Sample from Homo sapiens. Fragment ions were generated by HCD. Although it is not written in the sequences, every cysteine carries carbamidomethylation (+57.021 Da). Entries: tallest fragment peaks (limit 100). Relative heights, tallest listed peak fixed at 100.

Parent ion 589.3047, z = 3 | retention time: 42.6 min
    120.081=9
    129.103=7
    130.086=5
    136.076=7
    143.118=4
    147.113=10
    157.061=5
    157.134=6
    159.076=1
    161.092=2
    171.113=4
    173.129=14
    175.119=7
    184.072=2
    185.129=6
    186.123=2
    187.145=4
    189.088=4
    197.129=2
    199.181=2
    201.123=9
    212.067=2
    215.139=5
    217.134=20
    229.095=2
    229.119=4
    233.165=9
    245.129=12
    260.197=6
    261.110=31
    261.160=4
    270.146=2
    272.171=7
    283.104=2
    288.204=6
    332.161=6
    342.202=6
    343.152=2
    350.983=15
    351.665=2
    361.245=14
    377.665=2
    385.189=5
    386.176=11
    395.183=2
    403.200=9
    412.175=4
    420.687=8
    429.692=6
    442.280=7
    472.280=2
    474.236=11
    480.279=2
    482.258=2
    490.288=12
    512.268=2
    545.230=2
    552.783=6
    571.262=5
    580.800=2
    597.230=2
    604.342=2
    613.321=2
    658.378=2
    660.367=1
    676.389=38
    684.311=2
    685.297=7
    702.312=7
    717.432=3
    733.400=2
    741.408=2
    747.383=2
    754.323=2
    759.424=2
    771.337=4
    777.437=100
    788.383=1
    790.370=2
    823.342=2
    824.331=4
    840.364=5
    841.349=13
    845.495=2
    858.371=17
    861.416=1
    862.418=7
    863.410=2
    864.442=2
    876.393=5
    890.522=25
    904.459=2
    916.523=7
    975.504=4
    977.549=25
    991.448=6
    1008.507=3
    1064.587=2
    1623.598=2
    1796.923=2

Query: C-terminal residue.
Residue: lysine (K).

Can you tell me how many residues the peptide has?
Length: 17 residues.

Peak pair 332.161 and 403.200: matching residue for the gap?
The separation is 71.039, consistent with alanine (A) at residue mass 71.037.

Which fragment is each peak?
147.11 y1, 260.20 y2, 361.25 y3, 490.29 y4, 676.39 y6, 777.44 y7, 890.52 y8, 977.55 y9, 1064.59 y10, 245.13 b2, 332.16 b3, 403.20 b4, 474.24 b5, 876.39 b9, 129.10 y1-H2O, 130.09 y1-NH3, 472.28 y4-H2O, 658.38 y6-H2O, 759.42 y7-H2O, 480.28 y9-H2O++, 385.19 b4-H2O, 684.31 b7-H2O, 685.30 b7-NH3, 771.34 b8-H2O, 858.37 b9-H2O, 217.13 a2, 159.08 internal SA, 161.09 internal TS-CO, 173.13 internal SI-CO, 187.15 internal IT-CO, 189.09 internal TS, 197.13 internal IT-H2O, 201.12 internal SI, 215.14 internal IT, 229.10 internal NN, 229.12 internal VE, 120.08 immonium F

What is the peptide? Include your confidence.
PFSAANNSSITSVETLK (confidence 99%)

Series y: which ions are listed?
y1, y2, y3, y4, y6, y7, y8, y9 and y10.

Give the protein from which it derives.
Epidermal growth factor receptor substrate 15 (EPS15, P42566), residues 673 to 689.